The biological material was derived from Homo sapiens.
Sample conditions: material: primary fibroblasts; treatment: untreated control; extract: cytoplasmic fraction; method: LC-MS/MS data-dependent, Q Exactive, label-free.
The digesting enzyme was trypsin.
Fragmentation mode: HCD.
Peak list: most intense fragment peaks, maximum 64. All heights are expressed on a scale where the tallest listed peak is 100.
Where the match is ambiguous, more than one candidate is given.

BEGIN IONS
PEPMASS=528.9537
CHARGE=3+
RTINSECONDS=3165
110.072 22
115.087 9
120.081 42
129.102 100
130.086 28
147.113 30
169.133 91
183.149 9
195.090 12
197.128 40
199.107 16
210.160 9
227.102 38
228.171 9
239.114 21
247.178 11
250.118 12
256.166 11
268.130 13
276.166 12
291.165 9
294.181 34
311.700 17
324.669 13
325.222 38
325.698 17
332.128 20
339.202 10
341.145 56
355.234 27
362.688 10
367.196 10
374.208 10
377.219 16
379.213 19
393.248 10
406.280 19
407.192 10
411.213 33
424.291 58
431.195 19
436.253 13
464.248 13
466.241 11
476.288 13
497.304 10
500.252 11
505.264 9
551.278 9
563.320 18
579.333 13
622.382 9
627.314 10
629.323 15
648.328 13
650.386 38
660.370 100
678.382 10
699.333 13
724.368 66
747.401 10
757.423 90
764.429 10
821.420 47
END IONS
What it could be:
  PVKVPENPPSM[Oxidation]VFK: 99%
Modified residues: oxidation on M11
Elemental formula: C73H117N17O20S
Theoretical neutral mass: 1583.8382 Da
Precursor error: +0.7 ppm
Matched intensity: 74%
Bond coverage: 10 of 13
Protein match: Transgelin (TAGLN, Q01995)
Observed mass: 1583.839 Da
Order not shown by the fragments: P1-V2, P5-E6, S10-M11
Explained peaks:
y1	147.113
y2	294.181
y3	393.248
y5	627.314
y6	724.368
y6(2+)	362.688
y7	821.420
y7(2+)	411.213
b2	197.128
b3	325.222
b4	424.291
b6	650.386
b6(2+)	325.698
b7	764.429
y1-H2O	129.102
y1-NH3	130.086
y4-CH4SO	476.288
y5-CH4SO	563.320
y6-CH4SO	660.370
y7-CH4SO	757.423
y7-CH4SO(2+)	379.213
b4-H2O	406.280
b7-NH3	747.401
b7-NH3(2+)	374.208
a2	169.133
int(PE-CO)	199.107
int(PE)	227.102
int(VK)	228.171
int(PSM[Oxidation])	332.128
int(PEN)	341.145
int(PSM[Oxidation]V)	431.195
F immonium	120.081